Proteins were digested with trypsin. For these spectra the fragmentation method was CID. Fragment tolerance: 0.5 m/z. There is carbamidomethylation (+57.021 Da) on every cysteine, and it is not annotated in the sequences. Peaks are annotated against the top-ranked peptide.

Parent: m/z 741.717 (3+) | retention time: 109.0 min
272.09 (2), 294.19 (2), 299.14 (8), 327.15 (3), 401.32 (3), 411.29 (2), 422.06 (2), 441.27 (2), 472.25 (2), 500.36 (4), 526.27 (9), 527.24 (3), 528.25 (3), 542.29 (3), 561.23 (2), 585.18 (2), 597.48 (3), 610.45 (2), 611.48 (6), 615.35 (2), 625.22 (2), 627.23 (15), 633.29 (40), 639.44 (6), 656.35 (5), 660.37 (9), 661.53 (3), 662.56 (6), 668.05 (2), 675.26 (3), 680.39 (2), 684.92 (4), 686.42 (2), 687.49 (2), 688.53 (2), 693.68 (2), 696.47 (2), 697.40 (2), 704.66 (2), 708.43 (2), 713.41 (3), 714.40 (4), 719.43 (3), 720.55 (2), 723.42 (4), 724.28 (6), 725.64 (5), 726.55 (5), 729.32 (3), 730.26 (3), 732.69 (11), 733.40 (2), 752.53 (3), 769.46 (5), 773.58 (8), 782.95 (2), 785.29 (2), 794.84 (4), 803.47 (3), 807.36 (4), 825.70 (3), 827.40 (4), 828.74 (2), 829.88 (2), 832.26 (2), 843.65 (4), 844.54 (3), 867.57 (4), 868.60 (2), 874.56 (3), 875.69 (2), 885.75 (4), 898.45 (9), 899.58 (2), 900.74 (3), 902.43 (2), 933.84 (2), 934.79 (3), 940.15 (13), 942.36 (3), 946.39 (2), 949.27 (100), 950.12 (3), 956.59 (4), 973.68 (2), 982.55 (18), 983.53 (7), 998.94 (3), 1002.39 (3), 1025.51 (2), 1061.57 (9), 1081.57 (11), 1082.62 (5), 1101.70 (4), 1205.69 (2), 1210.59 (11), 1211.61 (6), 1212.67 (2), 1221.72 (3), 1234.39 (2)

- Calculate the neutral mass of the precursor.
  The value is 2222.129 Da, the product of (m/z − 1.00728) and 3.

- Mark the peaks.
  299.14 a2
327.15 b2
627.23 y18-H2O^3+
633.29 y18^3+
660.37 y6
661.53 y6 isotope
874.56 y8
875.69 y8 isotope
940.15 y18-H2O^2+
949.27 y18^2+
1221.72 b10

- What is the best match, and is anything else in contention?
  YYPLVIDHGYGATLVDIEGK
Posterior probability: 99%